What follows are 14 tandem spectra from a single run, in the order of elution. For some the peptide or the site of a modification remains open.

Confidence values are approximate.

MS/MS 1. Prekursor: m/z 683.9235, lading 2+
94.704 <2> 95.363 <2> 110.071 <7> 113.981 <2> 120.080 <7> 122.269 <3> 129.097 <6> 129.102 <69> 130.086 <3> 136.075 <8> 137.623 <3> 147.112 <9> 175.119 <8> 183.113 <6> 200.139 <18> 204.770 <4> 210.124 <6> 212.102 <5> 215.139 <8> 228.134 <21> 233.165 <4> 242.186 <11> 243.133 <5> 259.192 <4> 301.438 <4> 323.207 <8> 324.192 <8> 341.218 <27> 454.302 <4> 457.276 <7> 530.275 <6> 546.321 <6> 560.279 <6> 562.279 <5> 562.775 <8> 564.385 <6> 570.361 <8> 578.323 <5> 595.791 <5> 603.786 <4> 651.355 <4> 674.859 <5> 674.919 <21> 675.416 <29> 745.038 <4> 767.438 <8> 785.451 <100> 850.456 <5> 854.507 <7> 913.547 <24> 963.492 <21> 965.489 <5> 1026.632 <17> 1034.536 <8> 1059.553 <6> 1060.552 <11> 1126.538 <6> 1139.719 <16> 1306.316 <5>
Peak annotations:
147.112 y1+
546.321 y6+
785.451 y9+
913.547 y10+
457.276 y10++
1026.632 y11+
1139.719 y12+
570.361 y12++
228.134 b2+
341.218 b3+
454.302 b4+
129.102 y1-H2O+
130.086 y1-NH3+
242.186 y2-H2O+
767.438 y9-H2O+
210.124 b2-H2O+
323.207 b3-H2O+
324.192 b3-NH3+
564.385 b5-H2O+
200.139 a2+
674.919 precursor-H2O++
675.416 precursor-NH3++
Proposed sequence: QVLLKPAAAGTGLK
Probability correct: 90%
Formula: C62H111N17O17 | Mass error: -1.4 ppm | Bonds covered: 6 of 13 | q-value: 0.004 | Protein's organism: Prevotella intermedia

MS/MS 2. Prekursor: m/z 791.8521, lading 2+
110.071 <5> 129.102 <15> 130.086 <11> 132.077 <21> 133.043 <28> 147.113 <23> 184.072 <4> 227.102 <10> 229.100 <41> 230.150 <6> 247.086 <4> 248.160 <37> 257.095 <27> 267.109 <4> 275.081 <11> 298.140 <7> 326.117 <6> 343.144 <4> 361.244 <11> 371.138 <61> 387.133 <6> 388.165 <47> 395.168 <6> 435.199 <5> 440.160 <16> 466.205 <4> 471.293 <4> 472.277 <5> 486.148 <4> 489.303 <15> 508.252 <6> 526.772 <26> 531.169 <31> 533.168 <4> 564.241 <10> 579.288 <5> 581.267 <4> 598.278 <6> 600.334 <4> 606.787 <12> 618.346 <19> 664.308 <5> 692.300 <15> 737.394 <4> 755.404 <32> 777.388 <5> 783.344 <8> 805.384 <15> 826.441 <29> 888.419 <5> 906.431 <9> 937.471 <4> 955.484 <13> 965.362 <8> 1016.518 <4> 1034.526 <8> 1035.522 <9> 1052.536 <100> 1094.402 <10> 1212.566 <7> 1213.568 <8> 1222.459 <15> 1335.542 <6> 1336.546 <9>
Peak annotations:
147.113 y1+
248.160 y2+
361.244 y3+
489.303 y4+
618.346 y5+
755.404 y6+
826.441 y7+
955.484 y8+
1052.536 y9+
526.772 y9++
1212.566 y10+
606.787 y10++
257.095 b2+
371.138 b3+
531.169 b4+
965.362 b8+
1094.402 b9+
1222.459 b10+
1335.542 b11+
129.102 y1-H2O+
130.086 y1-NH3+
230.150 y2-H2O+
471.293 y4-H2O+
472.277 y4-NH3+
600.334 y5-H2O+
737.394 y6-H2O+
937.471 y8-H2O+
1034.526 y9-H2O+
598.278 y10-NH3++
229.100 a2+
343.144 a3+
783.344 precursor-NH3++
227.102 internal PE
247.086 internal NC[+57.0215]-CO
267.109 internal HE
275.081 internal NC[+57.0215]
298.140 internal PEA
387.133 internal C[+57.0215]PE
388.165 internal INC[+57.0215]
395.168 internal HEQ
435.199 internal PEAH
466.205 internal AHEQ
508.252 internal HEQL
564.241 internal PEAHE
692.300 internal PEAHEQ
110.071 imm. H
133.043 imm. C(cam)
1035.522 y9-H2O+ iso1
1213.568 y10+ iso1
1336.546 b11+ iso1
Proposed sequence: C[+39.9949]INC[+57.0215]PEAHEQLTK
Probability correct: 75%

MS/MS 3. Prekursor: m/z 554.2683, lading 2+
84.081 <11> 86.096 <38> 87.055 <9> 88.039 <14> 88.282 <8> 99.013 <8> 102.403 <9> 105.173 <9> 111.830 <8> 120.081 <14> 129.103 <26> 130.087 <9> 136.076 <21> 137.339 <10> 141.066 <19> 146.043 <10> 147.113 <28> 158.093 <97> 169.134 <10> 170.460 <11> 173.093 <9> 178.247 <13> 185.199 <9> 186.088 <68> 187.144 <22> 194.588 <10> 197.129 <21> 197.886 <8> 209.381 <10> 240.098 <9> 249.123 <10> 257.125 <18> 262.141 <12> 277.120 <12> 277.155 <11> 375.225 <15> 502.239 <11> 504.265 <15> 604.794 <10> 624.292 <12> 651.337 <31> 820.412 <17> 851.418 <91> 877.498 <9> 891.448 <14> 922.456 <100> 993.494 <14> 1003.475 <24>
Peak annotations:
147.113 y1+
262.141 y2+
375.225 y3+
504.265 y4+
651.337 y5+
851.418 y7+
922.456 y8+
993.494 y9+
186.088 b2+
257.125 b3+
129.103 y1-H2O+
130.087 y1-NH3+
240.098 b3-NH3+
87.055 a1+
158.093 a2+
249.123 internal FE-CO
277.120 internal FE
84.081 imm. K-NH3
86.096 imm. L/I
88.039 imm. D
120.081 imm. F
Proposed sequence: NAAGE[+14.0157]FELDK
Probability correct: 85%
Formula: C48H74N12O18 | Mass error: -2.1 ppm | Bonds covered: 8 of 9 | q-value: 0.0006

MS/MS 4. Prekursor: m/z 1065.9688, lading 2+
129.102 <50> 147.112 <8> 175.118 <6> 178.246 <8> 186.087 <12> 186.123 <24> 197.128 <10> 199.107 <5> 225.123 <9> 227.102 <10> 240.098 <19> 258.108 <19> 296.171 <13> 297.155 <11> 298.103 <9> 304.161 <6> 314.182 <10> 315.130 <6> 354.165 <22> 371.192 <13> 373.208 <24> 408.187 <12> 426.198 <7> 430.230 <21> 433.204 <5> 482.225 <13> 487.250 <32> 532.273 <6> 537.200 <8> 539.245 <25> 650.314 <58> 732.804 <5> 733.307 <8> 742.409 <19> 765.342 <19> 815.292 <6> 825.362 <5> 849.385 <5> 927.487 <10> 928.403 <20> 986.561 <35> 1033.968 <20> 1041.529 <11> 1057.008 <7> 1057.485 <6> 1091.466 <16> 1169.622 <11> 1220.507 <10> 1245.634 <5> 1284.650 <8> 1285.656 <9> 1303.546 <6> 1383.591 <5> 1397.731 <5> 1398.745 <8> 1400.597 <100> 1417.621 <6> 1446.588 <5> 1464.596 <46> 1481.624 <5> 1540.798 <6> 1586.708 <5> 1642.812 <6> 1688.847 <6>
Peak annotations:
147.112 y1+
373.208 y3+
430.230 y4+
487.250 y5+
650.314 y6+
765.342 y7+
928.403 y8+
1091.466 y9+
1220.507 y10+
1464.596 y12+
732.804 y12++
825.362 y14++
225.123 b2+
354.165 b3+
482.225 b4+
539.245 b5+
1481.624 b12+
129.102 y1-H2O+
1303.546 y11-CH4SO+
1400.597 y12-CH4SO+
1446.588 y12-H2O+
1417.621 b12-CH4SO+
197.128 a2+
1033.968 precursor-CH4SO++
314.182 internal QGK
315.130 internal EQG
371.192 internal IEQ
537.200 internal PM[+15.9949]EY
815.292 internal PM[+15.9949]EYYD
733.307 y12++ iso1
Proposed sequence: [-18.0106]-EIEQGKPM[+15.9949]EYYDYGGPEK
Probability correct: 70%

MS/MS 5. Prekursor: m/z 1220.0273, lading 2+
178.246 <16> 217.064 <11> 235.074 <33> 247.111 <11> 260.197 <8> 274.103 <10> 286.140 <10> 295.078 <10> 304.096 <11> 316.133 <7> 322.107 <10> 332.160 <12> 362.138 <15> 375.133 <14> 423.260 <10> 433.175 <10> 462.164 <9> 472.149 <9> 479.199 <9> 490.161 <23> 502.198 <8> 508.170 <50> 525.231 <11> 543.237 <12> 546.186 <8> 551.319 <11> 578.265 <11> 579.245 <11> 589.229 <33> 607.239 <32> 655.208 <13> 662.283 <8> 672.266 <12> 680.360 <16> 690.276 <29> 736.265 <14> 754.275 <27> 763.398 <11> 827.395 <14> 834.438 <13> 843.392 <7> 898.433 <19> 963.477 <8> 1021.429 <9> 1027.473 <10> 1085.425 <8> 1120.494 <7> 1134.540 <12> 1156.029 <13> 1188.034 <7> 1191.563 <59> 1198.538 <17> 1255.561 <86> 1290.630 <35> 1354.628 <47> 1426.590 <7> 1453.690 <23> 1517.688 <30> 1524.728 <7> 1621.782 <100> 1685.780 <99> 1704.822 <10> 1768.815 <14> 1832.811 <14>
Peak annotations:
260.197 y2+
423.260 y3+
551.319 y4+
680.360 y5+
827.395 y6+
898.433 y7+
1027.473 y8+
1198.538 y10+
1255.561 y11+
1354.628 y12+
1517.688 y13+
1685.780 y15+
843.392 y15++
754.275 b7+
1085.425 b10+
763.398 y6-CH4SO+
834.438 y7-CH4SO+
963.477 y8-CH4SO+
1134.540 y10-CH4SO+
1191.563 y11-CH4SO+
1290.630 y12-CH4SO+
1453.690 y13-CH4SO+
1524.728 y14-CH4SO+
1621.782 y15-CH4SO+
736.265 b7-H2O+
1188.034 precursor-CH4SO++
274.103 internal SAD
286.140 internal ADV
332.160 internal PAY
462.164 internal NEAM[+15.9949]
Proposed sequence: MSSADVM[+31.9898]PAYVGGNEAM[+15.9949]EQYLK
Probability correct: 80%
Competing matches: M[+31.9898]SSADVMPAYVGGNEAM[+15.9949]EQYLK (prob. 10%)

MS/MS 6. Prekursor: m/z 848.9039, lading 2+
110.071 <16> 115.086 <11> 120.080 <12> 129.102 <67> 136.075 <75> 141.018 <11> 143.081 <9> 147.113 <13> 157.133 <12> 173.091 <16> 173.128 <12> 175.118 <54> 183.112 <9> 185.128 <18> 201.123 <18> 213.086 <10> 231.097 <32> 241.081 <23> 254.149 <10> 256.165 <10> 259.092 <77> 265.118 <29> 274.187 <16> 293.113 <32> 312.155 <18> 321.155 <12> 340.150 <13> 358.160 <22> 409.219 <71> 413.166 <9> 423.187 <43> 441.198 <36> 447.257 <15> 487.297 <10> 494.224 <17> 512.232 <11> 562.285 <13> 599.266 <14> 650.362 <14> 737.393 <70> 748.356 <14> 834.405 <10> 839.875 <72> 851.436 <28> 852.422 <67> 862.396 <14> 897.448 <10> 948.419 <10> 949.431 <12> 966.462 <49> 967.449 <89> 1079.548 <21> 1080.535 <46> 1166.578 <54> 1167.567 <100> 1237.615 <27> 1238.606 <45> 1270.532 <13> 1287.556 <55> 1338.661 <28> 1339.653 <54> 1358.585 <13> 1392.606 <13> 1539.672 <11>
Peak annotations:
175.118 y1+
274.187 y2+
487.297 y4+
650.362 y5+
737.393 y6+
852.422 y7+
967.449 y8+
1080.535 y9+
1167.567 y10+
1238.606 y11+
1339.653 y12+
259.092 b2+
358.160 b3+
834.405 y7-H2O+
949.431 y8-H2O+
241.081 b2-H2O+
340.150 b3-H2O+
441.198 b4-H2O+
512.232 b5-H2O+
599.266 b6-H2O+
231.097 a2+
173.091 internal TA
173.128 internal VT-CO
183.112 internal VT-H2O
201.123 internal VT
136.075 imm. Y
Proposed sequence: EEVTASIDN[+0.9840]SYNVVR
Probability correct: 95%
Formula: C71H113N19O29 | Mass error: -1.1 ppm | Bonds covered: 12 of 14 | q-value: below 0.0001

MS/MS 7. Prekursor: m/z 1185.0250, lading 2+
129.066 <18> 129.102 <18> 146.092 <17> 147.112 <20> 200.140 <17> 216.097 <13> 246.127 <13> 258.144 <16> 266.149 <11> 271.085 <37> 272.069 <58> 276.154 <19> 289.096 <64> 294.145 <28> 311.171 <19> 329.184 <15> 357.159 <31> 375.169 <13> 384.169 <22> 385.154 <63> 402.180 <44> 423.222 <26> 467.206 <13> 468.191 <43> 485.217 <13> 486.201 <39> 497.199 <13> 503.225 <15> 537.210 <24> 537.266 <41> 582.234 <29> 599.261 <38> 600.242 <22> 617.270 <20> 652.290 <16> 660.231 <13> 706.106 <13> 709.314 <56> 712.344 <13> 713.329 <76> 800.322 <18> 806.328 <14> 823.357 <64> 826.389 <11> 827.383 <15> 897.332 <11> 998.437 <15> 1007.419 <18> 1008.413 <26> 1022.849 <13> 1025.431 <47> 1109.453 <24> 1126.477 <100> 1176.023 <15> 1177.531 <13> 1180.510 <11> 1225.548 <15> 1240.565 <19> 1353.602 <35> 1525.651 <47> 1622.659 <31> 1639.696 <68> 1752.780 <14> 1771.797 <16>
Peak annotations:
147.112 y1+
1025.431 y8+
1126.477 y9+
1353.602 y11+
1525.651 y13+
1639.696 y14+
1752.780 y15+
289.096 b2+
402.180 b3+
503.225 b4+
617.270 b5+
129.102 y1-H2O+
1007.419 y8-H2O+
1008.413 y8-NH3+
1109.453 y9-NH3+
1622.659 y14-NH3+
271.085 b2-H2O+
272.069 b2-NH3+
384.169 b3-H2O+
385.154 b3-NH3+
485.217 b4-H2O+
486.201 b4-NH3+
599.261 b5-H2O+
600.242 b5-NH3+
712.344 b6-H2O+
713.329 b6-NH3+
826.389 b7-H2O+
998.437 b9-H2O+
1176.023 precursor-H2O++
216.097 internal TN
311.171 internal LTN-H2O
329.184 internal LTN
357.159 internal C[+57.0215]LT-H2O
375.169 internal C[+57.0215]LT
Proposed sequence: QC[+57.0215]LTNINGDNITWSGD[+57.0215]NFDK
Probability correct: 35%
Competing matches: QC[+57.0215]LTNINGDNITWSGDNFD[+57.0215]K (prob. 35%)

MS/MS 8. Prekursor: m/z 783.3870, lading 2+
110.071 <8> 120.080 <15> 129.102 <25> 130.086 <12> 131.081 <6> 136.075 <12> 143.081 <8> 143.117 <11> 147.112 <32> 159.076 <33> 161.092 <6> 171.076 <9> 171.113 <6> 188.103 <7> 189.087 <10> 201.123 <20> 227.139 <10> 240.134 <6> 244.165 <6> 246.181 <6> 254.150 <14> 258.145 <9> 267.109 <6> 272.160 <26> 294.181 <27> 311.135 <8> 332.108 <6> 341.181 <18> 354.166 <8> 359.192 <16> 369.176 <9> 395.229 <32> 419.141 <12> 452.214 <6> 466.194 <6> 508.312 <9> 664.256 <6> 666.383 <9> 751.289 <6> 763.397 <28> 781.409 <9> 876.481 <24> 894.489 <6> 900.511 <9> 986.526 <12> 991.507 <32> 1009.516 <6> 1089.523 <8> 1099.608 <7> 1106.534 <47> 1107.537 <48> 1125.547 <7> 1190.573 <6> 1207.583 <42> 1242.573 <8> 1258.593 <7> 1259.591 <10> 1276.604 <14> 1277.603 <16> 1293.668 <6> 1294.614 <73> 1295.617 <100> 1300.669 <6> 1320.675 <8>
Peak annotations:
147.112 y1+
294.181 y2+
395.229 y3+
508.312 y4+
666.383 y6+
763.397 y7+
876.481 y8+
991.507 y9+
1106.534 y10+
1207.583 y11+
1294.614 y12+
159.076 b2+
272.160 b3+
359.192 b4+
129.102 y1-H2O+
130.086 y1-NH3+
1276.604 y12-H2O+
254.150 b3-H2O+
341.181 b4-H2O+
131.081 a2+
244.165 a3+
143.117 internal GI-CO
161.092 internal ST-CO
171.076 internal ST-H2O
171.113 internal GI
189.087 internal ST
201.123 internal IS
240.134 internal GIS-H2O
258.145 internal GIS
332.108 internal TDD
369.176 internal ID[-18.0106]GT
419.141 internal STDD
120.080 imm. F
1107.537 y10+ iso1
1277.603 y12-H2O+ iso1
1295.617 y12+ iso1
Proposed sequence: TGISTDDID[-18.0106]GTLTFK
Probability correct: 60%
Competing matches: TGISTDD[-18.0106]IDGTLTFK (prob. 20%); TGISTD[-18.0106]DIDGTLTFK (prob. 10%)
Protein's organism: Prevotella intermedia

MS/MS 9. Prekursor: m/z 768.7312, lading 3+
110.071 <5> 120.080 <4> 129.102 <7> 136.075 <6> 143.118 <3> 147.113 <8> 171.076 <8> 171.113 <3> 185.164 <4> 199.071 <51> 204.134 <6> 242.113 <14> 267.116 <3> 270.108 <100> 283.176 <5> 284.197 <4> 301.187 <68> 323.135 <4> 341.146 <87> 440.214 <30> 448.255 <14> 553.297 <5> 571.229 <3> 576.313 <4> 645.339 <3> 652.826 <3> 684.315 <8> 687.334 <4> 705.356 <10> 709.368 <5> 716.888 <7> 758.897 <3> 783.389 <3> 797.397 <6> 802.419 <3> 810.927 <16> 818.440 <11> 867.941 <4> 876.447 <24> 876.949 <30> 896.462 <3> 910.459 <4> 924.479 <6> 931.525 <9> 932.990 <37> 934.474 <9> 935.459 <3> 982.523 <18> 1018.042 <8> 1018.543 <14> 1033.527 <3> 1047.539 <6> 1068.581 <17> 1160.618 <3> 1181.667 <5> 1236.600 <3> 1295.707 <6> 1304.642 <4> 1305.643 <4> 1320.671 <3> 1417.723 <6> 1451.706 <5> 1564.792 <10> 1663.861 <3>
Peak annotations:
147.113 y1+
204.134 y2+
301.187 y3+
448.255 y4+
576.313 y5+
705.356 y6+
818.440 y7+
931.525 y8+
1068.581 y9+
1181.667 y10+
1295.707 y11+
716.888 y12++
810.927 y14++
876.447 y15++
932.990 y16++
982.523 y17++
1018.042 y18++
199.071 b2+
270.108 b3+
341.146 b4+
440.214 b5+
553.297 b6+
1236.600 b12+
687.334 b13++
129.102 y1-H2O+
283.176 y3-H2O+
758.897 y13-NH3++
802.419 y14-NH3++
867.941 y15-NH3++
924.479 y16-NH3++
323.135 b4-H2O+
171.076 a2+
242.113 a3+
143.118 internal AV-CO
171.113 internal AV
284.197 internal AVI
110.071 imm. H
120.080 imm. F
876.949 y15++ iso1
1018.543 y18++ iso1
Proposed sequence: [+26.0157]-DGAAVIMSTHNIHLLEQFPGK
Probability correct: 85%
Mass error: -0.6 ppm | Bonds covered: 18 of 20 | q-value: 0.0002

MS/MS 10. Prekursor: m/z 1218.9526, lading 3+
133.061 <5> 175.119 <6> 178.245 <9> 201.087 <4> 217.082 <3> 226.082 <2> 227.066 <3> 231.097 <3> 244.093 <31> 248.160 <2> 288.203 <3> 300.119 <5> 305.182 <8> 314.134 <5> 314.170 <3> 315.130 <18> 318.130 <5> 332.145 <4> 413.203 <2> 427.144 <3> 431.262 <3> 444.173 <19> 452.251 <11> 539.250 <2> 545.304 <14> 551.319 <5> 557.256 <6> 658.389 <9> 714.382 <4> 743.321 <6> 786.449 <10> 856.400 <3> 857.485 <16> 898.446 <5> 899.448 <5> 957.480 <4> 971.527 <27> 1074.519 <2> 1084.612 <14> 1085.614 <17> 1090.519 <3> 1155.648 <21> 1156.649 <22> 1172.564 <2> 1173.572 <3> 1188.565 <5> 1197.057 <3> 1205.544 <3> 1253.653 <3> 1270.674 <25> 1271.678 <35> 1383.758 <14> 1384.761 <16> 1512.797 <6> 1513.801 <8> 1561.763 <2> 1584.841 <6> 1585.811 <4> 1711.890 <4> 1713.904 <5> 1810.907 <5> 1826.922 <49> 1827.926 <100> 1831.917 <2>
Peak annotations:
175.119 y1+
1585.811 y28++
1270.674 b12+
1383.758 b13+
899.448 b17++
1253.653 b12-NH3+
1271.678 b12+ iso1
1384.761 b13+ iso1
Proposed sequence: VAPDTVSVKIEMLHGGYGYVC[+57.0215]PIDFPAYKAAER as its M+1 isotope
Probability correct: 45%

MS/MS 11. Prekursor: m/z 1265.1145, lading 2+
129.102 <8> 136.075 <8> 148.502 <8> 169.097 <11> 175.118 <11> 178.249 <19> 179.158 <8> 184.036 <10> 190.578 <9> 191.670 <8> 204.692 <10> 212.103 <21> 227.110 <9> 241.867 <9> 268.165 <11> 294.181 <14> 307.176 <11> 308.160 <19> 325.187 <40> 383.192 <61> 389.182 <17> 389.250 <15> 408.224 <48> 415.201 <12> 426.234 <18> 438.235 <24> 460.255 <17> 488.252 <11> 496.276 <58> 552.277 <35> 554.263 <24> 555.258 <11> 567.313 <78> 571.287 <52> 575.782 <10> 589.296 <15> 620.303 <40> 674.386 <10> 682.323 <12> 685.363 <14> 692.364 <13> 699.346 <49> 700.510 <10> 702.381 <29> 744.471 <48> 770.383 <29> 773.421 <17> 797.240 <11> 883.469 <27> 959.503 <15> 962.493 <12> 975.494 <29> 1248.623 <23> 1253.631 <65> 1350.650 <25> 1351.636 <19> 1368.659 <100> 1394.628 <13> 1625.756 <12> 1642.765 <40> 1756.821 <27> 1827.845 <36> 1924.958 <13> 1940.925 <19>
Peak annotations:
175.118 y1+
389.250 y3+
744.471 y6+
1253.631 y10+
1642.765 y13+
1827.845 y15+
1940.925 y16+
212.103 b2+
325.187 b3+
426.234 b4+
589.296 b5+
702.381 b6+
773.421 b7+
307.176 b3-H2O+
308.160 b3-NH3+
408.224 b4-H2O+
571.287 b5-H2O+
674.386 a6+
136.075 imm. Y
Proposed sequence: NPLTYIANW[+31.9898]NGSFC[+57.0215]DNKLLTR
Probability correct: 85%
Formula: C111H169N31O35S | Mass error: +1.0 ppm | Bonds covered: 11 of 20 | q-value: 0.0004

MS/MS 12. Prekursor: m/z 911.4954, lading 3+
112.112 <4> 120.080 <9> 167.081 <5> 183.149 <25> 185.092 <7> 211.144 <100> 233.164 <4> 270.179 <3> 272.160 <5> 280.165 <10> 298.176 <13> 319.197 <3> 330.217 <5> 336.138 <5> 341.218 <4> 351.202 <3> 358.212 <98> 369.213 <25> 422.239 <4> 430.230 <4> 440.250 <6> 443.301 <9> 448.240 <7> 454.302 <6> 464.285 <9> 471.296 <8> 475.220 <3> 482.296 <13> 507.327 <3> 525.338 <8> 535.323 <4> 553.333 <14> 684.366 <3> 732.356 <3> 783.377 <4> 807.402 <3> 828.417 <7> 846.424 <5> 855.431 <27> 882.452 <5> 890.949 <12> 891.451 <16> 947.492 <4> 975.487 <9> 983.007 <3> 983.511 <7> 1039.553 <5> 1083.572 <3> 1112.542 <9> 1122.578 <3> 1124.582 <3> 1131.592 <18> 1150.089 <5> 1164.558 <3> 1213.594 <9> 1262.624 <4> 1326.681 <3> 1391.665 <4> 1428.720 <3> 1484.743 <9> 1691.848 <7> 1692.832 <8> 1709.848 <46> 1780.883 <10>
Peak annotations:
319.197 y3+
448.240 y4+
684.366 y6+
828.417 y8+
975.487 y9+
1112.542 y10+
1213.594 y11+
1326.681 y12+
1484.743 y14+
1709.848 y16+
855.431 y16++
1780.883 y17+
890.949 y17++
947.492 y18++
983.007 y19++
1039.553 y20++
1131.592 y22++
211.144 b2+
358.212 b3+
471.296 b4+
430.230 y4-H2O+
1691.848 y16-H2O+
1692.832 y16-NH3+
846.424 y16-H2O++
112.112 a1+
183.149 a2+
330.217 a3+
443.301 a4+
167.081 internal PS-H2O
185.092 internal PS
272.160 internal SLA
280.165 internal LPS-H2O
298.176 internal LPS
369.213 internal PSLA
482.296 internal PSLAL
553.333 internal PSLALA
120.080 imm. F
891.451 y17++ iso1
983.511 y19++ iso1
Proposed sequence: [+26.0157]-LAFLPSLALAPQGTITHFGSHVEATK
Probability correct: 85%
Mass error: -2.0 ppm | Bonds covered: 17 of 25 | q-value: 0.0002

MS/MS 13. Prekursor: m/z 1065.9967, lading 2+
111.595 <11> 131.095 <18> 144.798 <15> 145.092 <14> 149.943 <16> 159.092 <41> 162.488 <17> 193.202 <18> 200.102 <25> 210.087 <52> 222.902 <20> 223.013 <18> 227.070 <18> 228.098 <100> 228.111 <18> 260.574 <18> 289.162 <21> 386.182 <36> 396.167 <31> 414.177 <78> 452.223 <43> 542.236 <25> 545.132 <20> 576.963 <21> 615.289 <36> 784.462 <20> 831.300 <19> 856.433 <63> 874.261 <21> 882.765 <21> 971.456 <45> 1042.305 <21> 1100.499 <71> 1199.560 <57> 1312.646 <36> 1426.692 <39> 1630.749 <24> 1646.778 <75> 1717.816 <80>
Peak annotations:
289.162 y2+
452.223 y3+
615.289 y4+
856.433 y6+
971.456 y7+
1100.499 y8+
1199.560 y9+
1312.646 y10+
1426.692 y11+
1646.778 y13+
1717.816 y14+
228.098 b2+
414.177 b3+
542.236 b5+
210.087 b2-H2O+
396.167 b3-H2O+
200.102 a2+
386.182 a3+
159.092 imm. W
Proposed sequence: [+26.0157]-NSWAGYNLVEDQLYYNR
Probability correct: 85%
Mass error: -0.9 ppm | Bonds covered: 13 of 16 | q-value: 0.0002

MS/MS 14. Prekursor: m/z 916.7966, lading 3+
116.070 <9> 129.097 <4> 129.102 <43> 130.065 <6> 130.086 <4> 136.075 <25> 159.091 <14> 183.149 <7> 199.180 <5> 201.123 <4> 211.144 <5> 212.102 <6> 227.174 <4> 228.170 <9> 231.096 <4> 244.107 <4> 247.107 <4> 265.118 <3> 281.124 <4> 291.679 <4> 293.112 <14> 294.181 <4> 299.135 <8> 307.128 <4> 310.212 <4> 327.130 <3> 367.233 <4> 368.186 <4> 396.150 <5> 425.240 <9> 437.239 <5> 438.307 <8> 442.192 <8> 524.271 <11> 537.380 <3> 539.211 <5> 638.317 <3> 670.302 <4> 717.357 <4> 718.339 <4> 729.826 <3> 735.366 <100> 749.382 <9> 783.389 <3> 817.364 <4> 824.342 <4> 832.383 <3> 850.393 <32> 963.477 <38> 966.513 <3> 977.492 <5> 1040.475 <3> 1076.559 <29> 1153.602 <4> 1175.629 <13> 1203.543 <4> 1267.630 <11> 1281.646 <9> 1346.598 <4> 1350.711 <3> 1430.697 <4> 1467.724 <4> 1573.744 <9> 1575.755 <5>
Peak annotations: -
Proposed sequence: unidentified

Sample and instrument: Source organism: Prevotella intermedia ATCC 25611 = DSM 20706. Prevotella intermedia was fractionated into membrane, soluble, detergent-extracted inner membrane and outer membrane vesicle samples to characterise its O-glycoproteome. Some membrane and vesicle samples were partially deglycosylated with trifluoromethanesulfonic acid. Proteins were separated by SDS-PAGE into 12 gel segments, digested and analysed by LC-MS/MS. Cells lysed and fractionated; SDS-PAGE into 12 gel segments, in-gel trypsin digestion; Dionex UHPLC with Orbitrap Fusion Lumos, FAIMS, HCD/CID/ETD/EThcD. Recorded for this sample: strain: ATCC 25611. Protease: trypsin. What were the spectra measured on? Orbitrap Fusion Lumos.